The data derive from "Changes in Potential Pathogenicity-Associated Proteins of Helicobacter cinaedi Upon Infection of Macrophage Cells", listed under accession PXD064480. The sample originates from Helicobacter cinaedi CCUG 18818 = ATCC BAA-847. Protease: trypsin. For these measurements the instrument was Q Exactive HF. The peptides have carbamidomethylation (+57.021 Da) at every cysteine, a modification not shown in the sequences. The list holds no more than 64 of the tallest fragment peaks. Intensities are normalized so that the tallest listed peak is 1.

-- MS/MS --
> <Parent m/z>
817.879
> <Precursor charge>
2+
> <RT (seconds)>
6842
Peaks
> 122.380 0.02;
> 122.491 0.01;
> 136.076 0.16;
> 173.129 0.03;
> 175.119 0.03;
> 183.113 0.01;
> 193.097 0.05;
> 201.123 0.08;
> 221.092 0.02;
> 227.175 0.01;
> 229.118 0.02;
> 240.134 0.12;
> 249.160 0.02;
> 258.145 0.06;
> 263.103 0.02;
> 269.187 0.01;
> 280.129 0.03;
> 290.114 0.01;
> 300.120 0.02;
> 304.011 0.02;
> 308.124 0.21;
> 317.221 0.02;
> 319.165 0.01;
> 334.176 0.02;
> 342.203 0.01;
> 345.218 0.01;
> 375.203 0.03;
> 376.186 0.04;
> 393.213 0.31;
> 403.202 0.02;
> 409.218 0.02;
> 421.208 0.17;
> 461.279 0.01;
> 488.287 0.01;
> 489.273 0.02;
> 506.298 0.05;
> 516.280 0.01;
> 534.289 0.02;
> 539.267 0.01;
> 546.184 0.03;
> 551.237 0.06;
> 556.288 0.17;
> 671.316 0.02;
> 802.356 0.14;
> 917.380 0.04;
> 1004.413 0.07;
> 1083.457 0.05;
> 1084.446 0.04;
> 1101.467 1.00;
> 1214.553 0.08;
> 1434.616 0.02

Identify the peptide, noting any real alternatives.
- LSGYIPSDMDFSFR (prob. 0.99)

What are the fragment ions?
136.08 = imm(Y); 173.13 = a2; 175.12 = y1; 183.11 = b2-H2O; 193.10 = internal GY-CO; 201.12 = b2; 221.09 = internal GY; 240.13 = b3-H2O; 258.15 = b3; 263.10 = internal DF; 290.11 = internal SGY-H2O; 300.12 = internal PSD; 308.12 = internal SGY; 334.18 = internal GYI; 393.21 = a4; 403.20 = b4-H2O; 409.22 = y3; 421.21 = b4; 506.30 = a5; 516.28 = b5-H2O; 534.29 = b5; 546.18 = internal PSDMD; 551.24 = y9(2+); 556.29 = y4; 671.32 = y5; 802.36 = y6; 917.38 = y7; 1004.41 = y8; 1083.46 = y9-H2O; 1084.45 = y9-NH3; 1101.47 = y9; 1214.55 = y10